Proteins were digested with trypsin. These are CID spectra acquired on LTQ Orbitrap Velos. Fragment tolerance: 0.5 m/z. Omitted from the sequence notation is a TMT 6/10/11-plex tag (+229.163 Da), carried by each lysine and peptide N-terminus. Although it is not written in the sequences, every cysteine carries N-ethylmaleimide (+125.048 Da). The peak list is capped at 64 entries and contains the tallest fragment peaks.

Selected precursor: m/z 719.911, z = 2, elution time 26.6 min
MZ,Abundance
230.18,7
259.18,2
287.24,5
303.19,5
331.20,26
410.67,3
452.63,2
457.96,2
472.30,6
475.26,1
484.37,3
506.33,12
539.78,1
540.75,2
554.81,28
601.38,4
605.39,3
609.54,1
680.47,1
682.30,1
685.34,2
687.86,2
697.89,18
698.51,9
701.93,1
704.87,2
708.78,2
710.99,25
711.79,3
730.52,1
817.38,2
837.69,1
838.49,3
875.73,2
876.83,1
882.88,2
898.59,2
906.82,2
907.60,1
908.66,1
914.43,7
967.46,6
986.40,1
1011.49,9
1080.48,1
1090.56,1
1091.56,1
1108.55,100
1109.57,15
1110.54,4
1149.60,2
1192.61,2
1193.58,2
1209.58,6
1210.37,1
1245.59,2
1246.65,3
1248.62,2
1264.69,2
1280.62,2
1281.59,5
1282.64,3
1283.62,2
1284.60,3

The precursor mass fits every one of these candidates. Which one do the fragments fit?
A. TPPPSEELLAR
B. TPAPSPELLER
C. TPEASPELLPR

It's A: TPPPSEELLAR. For the b and y ions, the match counts are 16 for A, 6 for B and 7 for C.

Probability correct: 0.99
Peak assignments:
  472.30 y4
  601.38 y5
  914.43 y8
  1011.49 y9
  506.33 y9(2+)
  1108.55 y10
  554.81 y10(2+)
  331.20 b1
  838.49 b6
  967.46 b7
  1264.69 b10
  1246.65 b10-H2O
  303.19 a1
  710.99 p-H2O(2+)
  1109.57 y10 iso1